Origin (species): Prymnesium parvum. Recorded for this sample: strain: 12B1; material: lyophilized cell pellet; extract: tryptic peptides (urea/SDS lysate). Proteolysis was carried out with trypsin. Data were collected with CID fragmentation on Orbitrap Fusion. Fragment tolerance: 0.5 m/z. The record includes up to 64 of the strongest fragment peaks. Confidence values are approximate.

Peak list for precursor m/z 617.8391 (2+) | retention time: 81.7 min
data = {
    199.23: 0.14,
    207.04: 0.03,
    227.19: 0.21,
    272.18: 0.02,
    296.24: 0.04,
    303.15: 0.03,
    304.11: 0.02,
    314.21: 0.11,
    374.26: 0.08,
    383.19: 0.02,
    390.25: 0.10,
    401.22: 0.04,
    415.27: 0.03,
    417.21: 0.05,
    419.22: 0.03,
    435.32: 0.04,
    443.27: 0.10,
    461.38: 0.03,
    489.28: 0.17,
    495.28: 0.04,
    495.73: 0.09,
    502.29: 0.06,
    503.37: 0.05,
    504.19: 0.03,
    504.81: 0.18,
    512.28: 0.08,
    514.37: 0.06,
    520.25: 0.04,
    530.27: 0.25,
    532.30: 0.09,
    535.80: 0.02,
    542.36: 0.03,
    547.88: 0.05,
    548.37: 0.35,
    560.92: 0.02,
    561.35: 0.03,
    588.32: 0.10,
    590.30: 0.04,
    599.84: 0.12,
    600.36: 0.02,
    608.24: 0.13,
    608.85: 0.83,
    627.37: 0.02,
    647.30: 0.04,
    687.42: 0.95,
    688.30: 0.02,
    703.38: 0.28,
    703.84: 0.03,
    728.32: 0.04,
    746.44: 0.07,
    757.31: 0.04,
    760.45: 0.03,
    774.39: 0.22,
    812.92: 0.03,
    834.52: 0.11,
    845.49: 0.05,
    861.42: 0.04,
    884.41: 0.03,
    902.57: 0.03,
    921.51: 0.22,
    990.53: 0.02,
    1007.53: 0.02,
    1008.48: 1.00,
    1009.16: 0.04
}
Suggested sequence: LLSSFPSIGSAR
Confidence: confident
Error: -6.5 ppm | Share of listed intensity explained: 67% | Backbone bonds with an ion: 9 of 11 | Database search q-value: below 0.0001 | Organism: Prymnesium parvum | Stretches of unproven order: S10-R12
Matched peaks: 390.25 y4 | 503.37 y5 | 590.30 y6 | 687.42 y7 | 834.52 y8 | 921.51 y9 | 461.38 y9^2 | 1008.48 y10 | 504.81 y10^2 | 561.35 y11^2 | 227.19 b2 | 314.21 b3 | 401.22 b4 | 548.37 b5 | 845.49 b8 | 902.57 b9 | 990.53 y10-18 | 296.24 b3-18 | 383.19 b4-18 | 530.27 b5-18 | 627.37 b6-18 | 199.23 a2 | 520.25 a5 | 608.85 prec-18^2 | 688.30 y7 M+1